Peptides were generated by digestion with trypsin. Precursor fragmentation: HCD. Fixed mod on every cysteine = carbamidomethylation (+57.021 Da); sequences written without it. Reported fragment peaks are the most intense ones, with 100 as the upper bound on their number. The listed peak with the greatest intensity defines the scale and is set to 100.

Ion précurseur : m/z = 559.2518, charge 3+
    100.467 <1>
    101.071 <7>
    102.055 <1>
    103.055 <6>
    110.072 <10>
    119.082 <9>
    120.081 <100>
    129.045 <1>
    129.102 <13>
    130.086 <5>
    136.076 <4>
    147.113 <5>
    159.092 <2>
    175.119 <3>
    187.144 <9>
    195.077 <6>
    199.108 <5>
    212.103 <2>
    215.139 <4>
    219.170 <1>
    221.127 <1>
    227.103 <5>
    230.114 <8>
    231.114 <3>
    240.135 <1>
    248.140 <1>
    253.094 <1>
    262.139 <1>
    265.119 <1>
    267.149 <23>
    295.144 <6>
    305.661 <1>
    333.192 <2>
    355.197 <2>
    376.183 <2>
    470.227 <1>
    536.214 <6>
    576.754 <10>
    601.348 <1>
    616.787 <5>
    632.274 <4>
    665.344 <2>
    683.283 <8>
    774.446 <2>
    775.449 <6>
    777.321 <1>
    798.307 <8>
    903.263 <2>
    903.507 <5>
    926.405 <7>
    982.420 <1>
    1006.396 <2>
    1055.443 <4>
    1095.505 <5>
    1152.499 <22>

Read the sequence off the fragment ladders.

The precursor has m/z 559.2518 and charge 3+, which gives a neutral mass of 1674.734 Da.

We read the y series from the C-terminus, starting from water plus a proton (19.018):
y1 147.113: +128.095 = K
y2 262.139: +115.026 = D
y3 376.183: +114.044 = N
y4 536.214: +160.031 = C(+57.02)
y5 683.283: +147.069 = F
y6 798.307: +115.024 = D
y7 926.405: +128.098 = K
y8 1055.443: +129.038 = E
y9 1152.499: +97.056 = P
From the last y ion up to MH+: 523.24 = residues not identified by this step

That gives <523.24>PEKDFCNDK; these steps do not settle the rest.

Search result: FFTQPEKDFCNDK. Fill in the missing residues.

- FFTQ: calculated 523.243, observed 523.24
Its calculated mass is 1674.735 Da, and the precursor gives 1674.734.

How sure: 0.99
Peaks accounted for: 101.071 -> imm Q; 102.055 -> imm E; 120.081 -> imm F; 129.102 -> y1-H2O; 130.086 -> y1-NH3; 147.113 -> y1; 199.108 -> int. PE-CO; 212.103 -> int. TQ-H2O; 227.103 -> int. PE; 230.114 -> int. TQ; 262.139 -> y2; 267.149 -> a2; 295.144 -> b2; 355.197 -> int. PEK; 376.183 -> y3; 470.227 -> int. PEKD; 536.214 -> y4; 576.754 -> y9²⁺; 632.274 -> y10-NH3²⁺; 683.283 -> y5; 777.321 -> int. PEKDFC; 798.307 -> y6; 926.405 -> y7; 1055.443 -> y8; 1152.499 -> y9